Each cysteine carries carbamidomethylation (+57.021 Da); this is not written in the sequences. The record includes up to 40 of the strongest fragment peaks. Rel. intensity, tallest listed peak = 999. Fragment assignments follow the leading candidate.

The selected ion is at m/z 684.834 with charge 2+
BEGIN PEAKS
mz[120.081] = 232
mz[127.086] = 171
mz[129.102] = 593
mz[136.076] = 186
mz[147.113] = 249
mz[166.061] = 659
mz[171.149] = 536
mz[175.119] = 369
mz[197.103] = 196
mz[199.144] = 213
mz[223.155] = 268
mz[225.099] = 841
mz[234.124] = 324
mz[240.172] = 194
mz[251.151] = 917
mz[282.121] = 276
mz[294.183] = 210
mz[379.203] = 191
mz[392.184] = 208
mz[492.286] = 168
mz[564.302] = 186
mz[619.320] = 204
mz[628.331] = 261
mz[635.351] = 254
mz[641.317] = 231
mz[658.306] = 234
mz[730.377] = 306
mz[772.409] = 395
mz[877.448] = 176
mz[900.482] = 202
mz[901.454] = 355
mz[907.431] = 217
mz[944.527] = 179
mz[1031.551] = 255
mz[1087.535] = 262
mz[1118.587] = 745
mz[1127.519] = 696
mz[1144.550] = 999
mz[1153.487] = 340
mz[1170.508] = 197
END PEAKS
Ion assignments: no ion series assigned
Best hit: no peptide assigned
Neutral mass: 1367.653 Da

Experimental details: Sampled organism(s): Mus musculus. Recorded for this sample: material: liver; extract: carbamyl-lysine peptide immunoenrichment. The peptides come from proteins digested with trypsin. Setup: Orbitrap Fusion Lumos, HCD.